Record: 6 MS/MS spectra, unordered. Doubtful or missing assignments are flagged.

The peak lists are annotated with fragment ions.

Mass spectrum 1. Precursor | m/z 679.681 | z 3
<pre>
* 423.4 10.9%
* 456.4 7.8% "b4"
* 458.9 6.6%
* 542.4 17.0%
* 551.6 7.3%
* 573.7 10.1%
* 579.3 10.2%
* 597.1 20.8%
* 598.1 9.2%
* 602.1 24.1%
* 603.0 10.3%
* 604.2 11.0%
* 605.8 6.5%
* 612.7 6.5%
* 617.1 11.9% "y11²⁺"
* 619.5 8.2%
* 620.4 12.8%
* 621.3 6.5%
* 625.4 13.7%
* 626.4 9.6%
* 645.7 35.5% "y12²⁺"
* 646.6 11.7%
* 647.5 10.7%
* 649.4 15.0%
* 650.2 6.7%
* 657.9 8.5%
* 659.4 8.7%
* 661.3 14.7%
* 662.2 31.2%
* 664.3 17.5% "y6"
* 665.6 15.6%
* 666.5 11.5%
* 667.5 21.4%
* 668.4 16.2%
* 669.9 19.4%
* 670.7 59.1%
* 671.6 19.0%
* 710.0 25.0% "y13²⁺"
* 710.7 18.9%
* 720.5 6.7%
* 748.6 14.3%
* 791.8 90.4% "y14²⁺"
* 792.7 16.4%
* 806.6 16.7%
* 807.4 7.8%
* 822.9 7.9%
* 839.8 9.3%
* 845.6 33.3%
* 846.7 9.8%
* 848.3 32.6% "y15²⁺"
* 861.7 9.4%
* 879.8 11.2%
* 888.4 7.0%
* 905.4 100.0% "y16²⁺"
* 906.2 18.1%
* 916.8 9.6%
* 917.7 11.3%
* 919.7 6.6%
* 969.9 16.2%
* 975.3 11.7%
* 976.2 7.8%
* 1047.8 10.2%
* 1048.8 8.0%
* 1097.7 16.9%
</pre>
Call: VENLYEGPLDDKYAAAIR
Conf.: probable, 95%
Runners-up: -
Bond coverage: 7 of 17

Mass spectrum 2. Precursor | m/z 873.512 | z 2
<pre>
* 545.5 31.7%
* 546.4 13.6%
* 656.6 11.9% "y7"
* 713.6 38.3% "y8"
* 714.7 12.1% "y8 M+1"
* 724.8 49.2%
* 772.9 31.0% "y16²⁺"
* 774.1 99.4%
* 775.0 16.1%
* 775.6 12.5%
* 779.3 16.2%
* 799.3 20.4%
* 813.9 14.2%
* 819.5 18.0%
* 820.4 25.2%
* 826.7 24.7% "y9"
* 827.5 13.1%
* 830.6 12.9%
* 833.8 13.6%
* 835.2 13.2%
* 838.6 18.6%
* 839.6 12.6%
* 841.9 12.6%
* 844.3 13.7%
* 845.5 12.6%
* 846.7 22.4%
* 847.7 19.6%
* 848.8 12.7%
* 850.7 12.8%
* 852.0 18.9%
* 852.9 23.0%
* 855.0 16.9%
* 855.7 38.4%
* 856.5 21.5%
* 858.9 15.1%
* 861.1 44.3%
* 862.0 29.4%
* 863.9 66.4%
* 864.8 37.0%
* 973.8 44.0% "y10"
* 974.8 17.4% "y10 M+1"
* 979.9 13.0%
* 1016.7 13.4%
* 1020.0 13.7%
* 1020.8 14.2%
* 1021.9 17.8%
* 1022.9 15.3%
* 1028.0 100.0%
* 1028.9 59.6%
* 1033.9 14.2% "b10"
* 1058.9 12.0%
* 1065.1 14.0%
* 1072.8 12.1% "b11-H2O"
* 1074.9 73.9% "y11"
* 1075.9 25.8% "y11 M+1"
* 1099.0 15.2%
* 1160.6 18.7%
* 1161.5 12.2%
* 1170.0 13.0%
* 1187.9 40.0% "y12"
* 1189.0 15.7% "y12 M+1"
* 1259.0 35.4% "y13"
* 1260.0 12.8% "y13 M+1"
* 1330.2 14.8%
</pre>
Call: TTLTAALTFIGIGGGKPK
Conf.: secure, 99%
Runners-up: -
Bond coverage: 8 of 17

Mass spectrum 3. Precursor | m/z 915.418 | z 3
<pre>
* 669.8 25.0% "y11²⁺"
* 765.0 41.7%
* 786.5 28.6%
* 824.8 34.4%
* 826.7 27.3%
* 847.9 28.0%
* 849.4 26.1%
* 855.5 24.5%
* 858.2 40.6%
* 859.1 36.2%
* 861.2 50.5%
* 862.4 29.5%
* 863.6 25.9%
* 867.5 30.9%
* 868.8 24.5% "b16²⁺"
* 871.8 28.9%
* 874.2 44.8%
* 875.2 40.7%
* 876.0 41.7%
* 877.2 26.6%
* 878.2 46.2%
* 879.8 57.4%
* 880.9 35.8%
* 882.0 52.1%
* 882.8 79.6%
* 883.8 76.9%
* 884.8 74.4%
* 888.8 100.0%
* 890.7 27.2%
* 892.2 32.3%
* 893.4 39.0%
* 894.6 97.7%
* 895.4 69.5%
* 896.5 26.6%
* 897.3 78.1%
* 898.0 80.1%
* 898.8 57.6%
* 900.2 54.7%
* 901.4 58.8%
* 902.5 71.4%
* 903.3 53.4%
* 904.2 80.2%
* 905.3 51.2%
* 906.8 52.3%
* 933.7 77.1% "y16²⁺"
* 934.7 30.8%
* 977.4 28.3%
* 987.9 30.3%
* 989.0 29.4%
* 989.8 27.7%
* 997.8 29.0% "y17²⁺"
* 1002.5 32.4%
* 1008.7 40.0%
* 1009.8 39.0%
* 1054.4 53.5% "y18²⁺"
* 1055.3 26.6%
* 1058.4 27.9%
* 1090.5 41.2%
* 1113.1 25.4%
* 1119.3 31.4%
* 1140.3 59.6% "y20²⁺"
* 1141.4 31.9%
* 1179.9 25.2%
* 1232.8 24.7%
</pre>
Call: FGNM(ox)TALQPGM(ox)IISNEPGYYEDHK
Conf.: favoured, 75%
Runners-up: other - outside chance, 25%

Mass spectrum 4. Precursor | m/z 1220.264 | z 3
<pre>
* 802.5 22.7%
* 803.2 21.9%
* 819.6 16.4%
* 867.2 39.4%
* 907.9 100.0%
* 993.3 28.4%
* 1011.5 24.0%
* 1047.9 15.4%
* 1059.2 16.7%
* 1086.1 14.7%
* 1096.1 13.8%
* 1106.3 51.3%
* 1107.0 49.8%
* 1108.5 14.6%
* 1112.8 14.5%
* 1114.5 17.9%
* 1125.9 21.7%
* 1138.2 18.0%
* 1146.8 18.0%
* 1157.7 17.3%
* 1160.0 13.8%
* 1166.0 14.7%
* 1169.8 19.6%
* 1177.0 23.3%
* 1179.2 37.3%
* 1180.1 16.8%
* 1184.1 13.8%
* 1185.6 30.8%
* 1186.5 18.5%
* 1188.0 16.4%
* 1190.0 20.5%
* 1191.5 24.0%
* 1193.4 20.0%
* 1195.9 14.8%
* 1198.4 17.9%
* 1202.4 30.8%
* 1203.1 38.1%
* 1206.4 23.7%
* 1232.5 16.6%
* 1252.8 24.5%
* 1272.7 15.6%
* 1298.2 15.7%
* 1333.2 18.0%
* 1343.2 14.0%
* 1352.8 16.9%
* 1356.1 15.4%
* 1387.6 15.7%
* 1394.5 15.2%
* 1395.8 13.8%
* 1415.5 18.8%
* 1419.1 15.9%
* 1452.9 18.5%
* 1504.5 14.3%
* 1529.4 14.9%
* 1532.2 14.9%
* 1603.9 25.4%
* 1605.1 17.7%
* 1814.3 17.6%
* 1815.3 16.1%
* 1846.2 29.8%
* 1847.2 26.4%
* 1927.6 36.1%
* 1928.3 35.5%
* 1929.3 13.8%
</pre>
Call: unknown

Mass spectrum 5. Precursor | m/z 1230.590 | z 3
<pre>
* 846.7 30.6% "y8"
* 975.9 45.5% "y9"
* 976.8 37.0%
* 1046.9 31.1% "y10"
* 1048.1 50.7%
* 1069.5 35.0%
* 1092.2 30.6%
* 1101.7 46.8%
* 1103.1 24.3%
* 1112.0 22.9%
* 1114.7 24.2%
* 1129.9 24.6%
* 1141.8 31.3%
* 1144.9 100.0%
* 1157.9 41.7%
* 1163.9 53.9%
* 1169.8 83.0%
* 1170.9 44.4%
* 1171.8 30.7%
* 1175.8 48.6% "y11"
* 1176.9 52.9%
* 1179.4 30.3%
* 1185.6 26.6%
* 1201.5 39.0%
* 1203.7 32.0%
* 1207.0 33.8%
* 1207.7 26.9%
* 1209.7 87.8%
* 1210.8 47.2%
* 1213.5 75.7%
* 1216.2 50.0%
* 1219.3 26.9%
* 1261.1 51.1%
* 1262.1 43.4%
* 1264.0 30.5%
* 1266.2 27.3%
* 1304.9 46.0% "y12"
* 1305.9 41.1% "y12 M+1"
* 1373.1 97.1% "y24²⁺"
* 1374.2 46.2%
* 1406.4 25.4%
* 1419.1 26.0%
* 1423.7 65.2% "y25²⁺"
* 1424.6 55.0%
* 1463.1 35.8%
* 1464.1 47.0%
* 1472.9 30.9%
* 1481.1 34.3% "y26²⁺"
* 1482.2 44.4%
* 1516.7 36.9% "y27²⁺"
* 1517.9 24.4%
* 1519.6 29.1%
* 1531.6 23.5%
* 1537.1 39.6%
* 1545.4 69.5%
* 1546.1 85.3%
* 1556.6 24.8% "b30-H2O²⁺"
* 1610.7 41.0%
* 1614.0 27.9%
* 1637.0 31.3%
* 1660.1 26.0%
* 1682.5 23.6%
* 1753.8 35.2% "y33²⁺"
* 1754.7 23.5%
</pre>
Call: AIGSGSEGADTSLQESYNKEM(ox)TLEEAETLALSTLK
Conf.: probable, 90%
Runners-up: -
Bond coverage: 10 of 34

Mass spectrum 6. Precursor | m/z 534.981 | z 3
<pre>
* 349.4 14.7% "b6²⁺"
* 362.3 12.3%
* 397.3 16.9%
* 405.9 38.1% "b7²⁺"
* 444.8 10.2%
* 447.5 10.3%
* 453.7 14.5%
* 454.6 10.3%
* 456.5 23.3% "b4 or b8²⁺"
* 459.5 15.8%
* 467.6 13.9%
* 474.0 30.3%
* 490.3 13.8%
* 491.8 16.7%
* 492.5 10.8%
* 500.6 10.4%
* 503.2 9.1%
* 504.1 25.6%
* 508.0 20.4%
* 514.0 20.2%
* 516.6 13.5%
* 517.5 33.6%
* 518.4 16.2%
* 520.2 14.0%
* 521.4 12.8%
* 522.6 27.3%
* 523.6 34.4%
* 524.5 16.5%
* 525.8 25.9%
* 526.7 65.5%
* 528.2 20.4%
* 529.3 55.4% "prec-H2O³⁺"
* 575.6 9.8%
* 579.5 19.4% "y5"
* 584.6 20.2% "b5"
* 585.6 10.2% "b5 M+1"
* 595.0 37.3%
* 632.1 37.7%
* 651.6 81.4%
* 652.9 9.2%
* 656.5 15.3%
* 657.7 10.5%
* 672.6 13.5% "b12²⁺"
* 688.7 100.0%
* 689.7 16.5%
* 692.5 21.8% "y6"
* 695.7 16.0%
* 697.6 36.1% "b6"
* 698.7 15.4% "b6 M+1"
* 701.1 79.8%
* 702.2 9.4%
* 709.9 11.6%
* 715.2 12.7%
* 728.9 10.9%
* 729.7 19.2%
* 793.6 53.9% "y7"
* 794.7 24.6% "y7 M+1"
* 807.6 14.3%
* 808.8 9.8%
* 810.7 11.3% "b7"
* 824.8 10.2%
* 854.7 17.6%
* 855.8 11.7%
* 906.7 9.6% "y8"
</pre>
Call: RIVSQLLTLM(ox)DGLK
Conf.: uncertain, 45%
Runners-up: other - uncertain, 55%

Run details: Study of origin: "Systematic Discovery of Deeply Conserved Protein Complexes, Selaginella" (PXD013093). The sample was taken from Selaginella moellendorffii. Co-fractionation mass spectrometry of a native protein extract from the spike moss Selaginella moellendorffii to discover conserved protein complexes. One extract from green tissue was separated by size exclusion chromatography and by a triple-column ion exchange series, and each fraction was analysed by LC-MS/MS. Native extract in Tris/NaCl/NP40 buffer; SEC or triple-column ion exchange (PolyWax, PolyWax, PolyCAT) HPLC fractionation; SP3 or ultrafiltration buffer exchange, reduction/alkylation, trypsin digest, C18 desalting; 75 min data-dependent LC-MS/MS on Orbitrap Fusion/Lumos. Digested with trypsin. For these measurements the instrument was Orbitrap Fusion Lumos. Fragment masses are of low resolution, good to about 0.5 m/z.